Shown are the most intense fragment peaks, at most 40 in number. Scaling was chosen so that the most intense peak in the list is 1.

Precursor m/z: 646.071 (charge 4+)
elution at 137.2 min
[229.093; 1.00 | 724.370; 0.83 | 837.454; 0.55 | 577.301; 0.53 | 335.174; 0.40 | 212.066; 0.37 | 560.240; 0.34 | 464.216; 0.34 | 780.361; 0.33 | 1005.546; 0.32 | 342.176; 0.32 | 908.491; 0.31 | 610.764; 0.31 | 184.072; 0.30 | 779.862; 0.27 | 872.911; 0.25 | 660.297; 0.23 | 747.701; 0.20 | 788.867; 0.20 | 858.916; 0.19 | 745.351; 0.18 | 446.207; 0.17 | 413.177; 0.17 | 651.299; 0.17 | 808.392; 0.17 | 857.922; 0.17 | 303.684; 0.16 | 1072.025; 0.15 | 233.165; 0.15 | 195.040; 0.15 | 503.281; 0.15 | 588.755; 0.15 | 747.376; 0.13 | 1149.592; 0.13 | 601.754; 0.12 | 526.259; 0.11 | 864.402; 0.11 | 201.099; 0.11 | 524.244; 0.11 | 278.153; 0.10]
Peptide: NNIPSNNLVDTVIGSPALFLEGMK and a calcium ion in place of two protons (+37.947 Da), position not fixed by the fragments
Confidence: 90%
Source protein: Triosephosphate isomerase (tpiA, P72484)
Measured neutral mass: 2580.255 Da
Fragment assignments: 229.093 b2, 724.370 y6, 837.454 y7, 577.301 y5, 335.174 y3, 212.066 b2-NH3, 464.216 y4, 1005.546 y9, 342.176 b3, 908.491 y8, 446.207 y4-H2O, 413.177 int. PSNN, 808.392 y15²⁺, 857.922 y16²⁺, 1072.025 y20²⁺, 503.281 y9²⁺, 1149.592 y11, 526.259 b5, 201.099 a2, 278.153 y2

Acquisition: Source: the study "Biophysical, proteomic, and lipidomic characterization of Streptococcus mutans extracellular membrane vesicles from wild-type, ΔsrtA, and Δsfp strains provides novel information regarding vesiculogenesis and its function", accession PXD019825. The sample was obtained from Streptococcus mutans serotype C. Enzyme used for proteolysis: trypsin. MS/MS acquired on Q Exactive HF.